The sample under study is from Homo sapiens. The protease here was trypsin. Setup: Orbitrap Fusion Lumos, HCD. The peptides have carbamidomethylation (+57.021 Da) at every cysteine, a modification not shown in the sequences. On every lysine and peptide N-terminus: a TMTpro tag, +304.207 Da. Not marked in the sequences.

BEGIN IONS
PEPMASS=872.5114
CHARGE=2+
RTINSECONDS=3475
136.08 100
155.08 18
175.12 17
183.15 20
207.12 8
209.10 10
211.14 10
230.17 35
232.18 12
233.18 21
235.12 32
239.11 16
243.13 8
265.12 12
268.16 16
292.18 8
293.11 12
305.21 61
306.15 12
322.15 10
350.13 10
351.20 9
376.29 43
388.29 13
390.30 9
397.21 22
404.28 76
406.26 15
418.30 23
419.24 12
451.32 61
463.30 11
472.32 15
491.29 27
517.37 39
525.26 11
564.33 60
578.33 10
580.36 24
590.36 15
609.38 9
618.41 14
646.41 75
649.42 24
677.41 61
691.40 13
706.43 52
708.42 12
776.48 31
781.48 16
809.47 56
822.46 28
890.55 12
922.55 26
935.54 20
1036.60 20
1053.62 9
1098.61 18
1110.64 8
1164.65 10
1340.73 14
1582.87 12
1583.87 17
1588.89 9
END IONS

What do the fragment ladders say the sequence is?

Precursor neutral mass is 1743.008 Da (m/z 872.5114, charge state 2+).

y series, C-terminal end first, starting from the mass of water plus a proton (19.018):
y1 451.32: +432.30 = K(+304.21)
y2 580.36: +129.04 = E
y3 708.42: +128.06 = Q
y4 822.46: +114.04 = N
y5 935.54: +113.08 = L/I
y6 1098.61: +163.07 = Y
y8 1340.73: +242.12 = possibly E + L/I, or N + Q (order not shown)
Last y ion to whole peptide (MH+): 403.29 = V with the terminal +304.21

b ions: N-terminus first, starting mass one proton (1.007):
b1 404.28: +403.27 = V with the terminal +304.21
b2 517.37: +113.09 = L/I
b3 646.41: +129.04 = E
b4 809.47: +163.06 = Y
b5 922.55: +113.08 = L/I
b6 1036.60: +114.05 = N
b7 1164.65: +128.05 = Q
Gap between the last b ion and the whole peptide (MH+, less water): 561.35 = possibly E + K(+304.21) (order not shown)

Match = VLEYLNQEK, mass (calc.) = 1743.006 Da. Caveat: nothing in these steps tells L from I.

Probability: 0.99
Interpreted peaks:
* 136.08 = imm(Y)
* 243.13 = int. LE
* 265.12 = int. EY-CO
* 293.11 = int. EY
* 305.21 = tag ion
* 376.29 = a1
* 404.28 = b1
* 451.32 = y1
* 517.37 = b2
* 580.36 = y2
* 618.41 = a3
* 646.41 = b3
* 708.42 = y3
* 781.48 = a4
* 809.47 = b4
* 822.46 = y4
* 922.55 = b5
* 935.54 = y5
* 1036.60 = b6
* 1098.61 = y6
* 1164.65 = b7
* 1340.73 = y8